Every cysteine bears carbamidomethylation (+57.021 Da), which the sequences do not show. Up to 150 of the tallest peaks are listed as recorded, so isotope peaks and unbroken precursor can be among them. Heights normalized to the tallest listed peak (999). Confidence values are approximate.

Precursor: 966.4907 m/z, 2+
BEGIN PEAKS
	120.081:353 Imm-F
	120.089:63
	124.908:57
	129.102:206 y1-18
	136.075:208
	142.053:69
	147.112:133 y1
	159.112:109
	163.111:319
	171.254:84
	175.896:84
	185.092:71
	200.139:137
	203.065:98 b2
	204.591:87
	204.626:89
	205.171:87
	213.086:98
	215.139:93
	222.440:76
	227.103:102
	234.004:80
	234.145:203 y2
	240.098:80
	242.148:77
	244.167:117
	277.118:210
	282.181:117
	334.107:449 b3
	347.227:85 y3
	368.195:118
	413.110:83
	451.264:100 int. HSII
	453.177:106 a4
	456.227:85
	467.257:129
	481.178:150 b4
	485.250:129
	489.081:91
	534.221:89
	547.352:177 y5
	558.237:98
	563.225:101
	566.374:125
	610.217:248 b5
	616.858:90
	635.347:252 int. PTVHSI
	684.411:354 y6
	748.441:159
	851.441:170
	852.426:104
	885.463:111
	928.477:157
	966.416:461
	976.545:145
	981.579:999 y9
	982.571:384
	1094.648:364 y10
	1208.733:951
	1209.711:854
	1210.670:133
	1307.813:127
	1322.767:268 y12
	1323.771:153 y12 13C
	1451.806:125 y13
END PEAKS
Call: SDMFELDLPTVHSIISK, probability 0.99
Elemental formula: C86H138N20O28S; Calculated monoisotopic mass: 1930.9710 Da; Matched intensity: 39%; Cleavages seen: 11 of 16; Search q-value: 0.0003; Observed mass: 1930.967 Da; Termini: one end was not made by the enzyme; Order taken from the database: S1-D2, L6-D7, P9-V11, S13-I14

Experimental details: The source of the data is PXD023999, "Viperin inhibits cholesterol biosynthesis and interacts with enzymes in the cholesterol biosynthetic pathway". In terms of species, the sample is from Homo sapiens. Conditions of this sample: strain: HEK293T; material: cells; genotype: 3x-FLAG empty vector; treatment: anti-FLAG pull-down; extract: anti-FLAG immunoprecipitation. Enzyme used for proteolysis: trypsin. The instrument was Orbitrap Fusion, and the fragmentation method was HCD.